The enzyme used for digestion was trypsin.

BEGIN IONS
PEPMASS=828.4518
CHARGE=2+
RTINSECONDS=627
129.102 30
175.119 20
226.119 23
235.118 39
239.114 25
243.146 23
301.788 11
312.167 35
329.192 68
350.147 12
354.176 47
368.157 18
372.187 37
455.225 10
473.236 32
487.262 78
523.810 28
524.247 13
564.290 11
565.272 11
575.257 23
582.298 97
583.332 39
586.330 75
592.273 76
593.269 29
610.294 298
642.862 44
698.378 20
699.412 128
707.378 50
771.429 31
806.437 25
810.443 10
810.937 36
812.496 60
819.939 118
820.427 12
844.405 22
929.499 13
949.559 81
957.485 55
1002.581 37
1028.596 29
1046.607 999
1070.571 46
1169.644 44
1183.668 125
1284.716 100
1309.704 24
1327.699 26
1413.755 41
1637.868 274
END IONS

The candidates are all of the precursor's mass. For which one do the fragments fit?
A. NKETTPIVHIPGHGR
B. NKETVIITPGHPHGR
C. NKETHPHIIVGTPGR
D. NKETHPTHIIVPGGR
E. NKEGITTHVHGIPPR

Select C (NKETHPHIIVGTPGR). b and y ions that find a matching peak: 10 for A, 10 for B, 24 for C, 14 for D and 8 for E.

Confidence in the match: 99%
Assignments: [(175.119, "y1"), (329.192, "y3"), (487.262, "y5"), (586.330, "y6"), (699.412, "y7"), (812.496, "y8"), (949.559, "y9"), (1046.607, "y10"), (523.810, "y10^2"), (1183.668, "y11"), (1284.716, "y12"), (642.862, "y12^2"), (1413.755, "y13"), (707.378, "y13^2"), (771.429, "y14^2"), (243.146, "b2"), (372.187, "b3"), (473.236, "b4"), (610.294, "b5"), (844.405, "b7"), (957.485, "b8"), (1070.571, "b9"), (1169.644, "b10"), (1327.699, "b12"), (312.167, "y3-17"), (1028.596, "y10-18"), (583.332, "y11-18^2"), (698.378, "y13-18^2"), (226.119, "b2-17"), (354.176, "b3-18"), (455.225, "b4-18"), (593.269, "b5-17"), (1309.704, "b12-18"), (582.298, "a5"), (929.499, "a8"), (819.939, "precursor-17^2"), (235.118, "internal HP"), (239.114, "internal TH"), (350.147, "internal ETH-18"), (368.157, "internal ETH")]